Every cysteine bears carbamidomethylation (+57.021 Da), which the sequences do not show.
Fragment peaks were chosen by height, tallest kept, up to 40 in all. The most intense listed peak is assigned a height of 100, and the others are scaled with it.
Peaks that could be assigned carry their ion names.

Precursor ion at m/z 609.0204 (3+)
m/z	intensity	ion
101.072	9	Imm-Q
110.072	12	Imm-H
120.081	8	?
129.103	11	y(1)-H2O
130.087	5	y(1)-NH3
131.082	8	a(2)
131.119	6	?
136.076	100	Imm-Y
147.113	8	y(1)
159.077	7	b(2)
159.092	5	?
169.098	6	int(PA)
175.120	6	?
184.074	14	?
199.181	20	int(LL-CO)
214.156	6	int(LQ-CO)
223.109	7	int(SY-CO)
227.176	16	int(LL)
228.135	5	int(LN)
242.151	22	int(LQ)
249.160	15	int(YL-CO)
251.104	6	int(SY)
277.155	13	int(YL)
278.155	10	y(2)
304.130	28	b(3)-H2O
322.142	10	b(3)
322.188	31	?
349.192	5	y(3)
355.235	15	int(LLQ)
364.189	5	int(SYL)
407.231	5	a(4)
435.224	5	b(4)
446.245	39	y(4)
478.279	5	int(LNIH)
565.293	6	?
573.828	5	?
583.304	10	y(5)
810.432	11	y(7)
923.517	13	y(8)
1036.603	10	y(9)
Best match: ASYLLLQLLNIHPAMK
Reliability: 99%
PTMs: none
Molecular formula: C85H141N21O21S
Theoretical neutral mass: 1824.0332 Da
Precursor error: +3.4 ppm
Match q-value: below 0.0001
Species: Neurospora crassa
Observed mass: 1824.039 Da

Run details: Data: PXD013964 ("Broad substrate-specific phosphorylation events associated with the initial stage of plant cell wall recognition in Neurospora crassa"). This one is from Neurospora crassa. Experimental condition: strain: FGSC 2489; genotype: wild type; medium: Vogel's salts, pre-grown on 2% sucrose; treatment: D-xylose; dose: 2 mM; time: 2 minute. Proteolytic enzyme: trypsin. Acquisition was done on Q Exactive.